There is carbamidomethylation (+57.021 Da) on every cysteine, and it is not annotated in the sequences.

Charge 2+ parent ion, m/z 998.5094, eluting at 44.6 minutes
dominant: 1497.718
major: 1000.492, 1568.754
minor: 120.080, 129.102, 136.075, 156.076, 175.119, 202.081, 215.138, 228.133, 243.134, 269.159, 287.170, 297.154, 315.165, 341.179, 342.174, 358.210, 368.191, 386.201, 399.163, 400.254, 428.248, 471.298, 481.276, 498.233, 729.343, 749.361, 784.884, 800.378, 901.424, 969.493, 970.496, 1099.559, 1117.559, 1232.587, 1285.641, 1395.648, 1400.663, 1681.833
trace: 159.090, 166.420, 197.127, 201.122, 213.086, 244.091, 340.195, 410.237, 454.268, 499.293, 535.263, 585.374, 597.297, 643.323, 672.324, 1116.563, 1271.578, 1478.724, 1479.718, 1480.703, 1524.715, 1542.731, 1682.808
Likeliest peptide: GGSLIAPDWVVTAGHCISR, 0.99
PTMs: only the fixed ones
Chemical formula: C87H138N26O26S
Monoisotopic mass: 1994.9996 Da
Matched intensity: 69%
Specificity: one end was not made by the enzyme
Order not fixed by the main ion series: G1-S3, C16-S18
What each peak is:
immonium W 159.09
y1 175.12
internal SL 201.12
b3 202.08
internal PD 213.09
a4 287.17
b4-H2O 297.15
b4 315.17
y3-NH3 358.21
internal PDW 399.16
a5 400.25
b5-H2O 410.24
b5 428.25
b6-H2O 481.28
internal PDWV 498.23
y4 535.26
internal PDWVV 597.30
y11++ 643.32
y5 672.32
y6 729.34
y13++ 749.36
y14++ 784.88
y7 800.38
y8 901.42
y9 1000.49
y10 1099.56
y11 1285.64
y12 1400.66
y13-H2O 1479.72
y13-NH3 1480.70
y13 1497.72
y14 1568.75
y15 1681.83

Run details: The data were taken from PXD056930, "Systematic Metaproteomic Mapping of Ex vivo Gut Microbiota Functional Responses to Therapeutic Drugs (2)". Recorded for this sample: organism: human gut metagenome; material: feces (ex vivo cultured gut microbiota). Proteins were digested with trypsin. Fragment spectra were generated by HCD and measured on Orbitrap Exploris 480.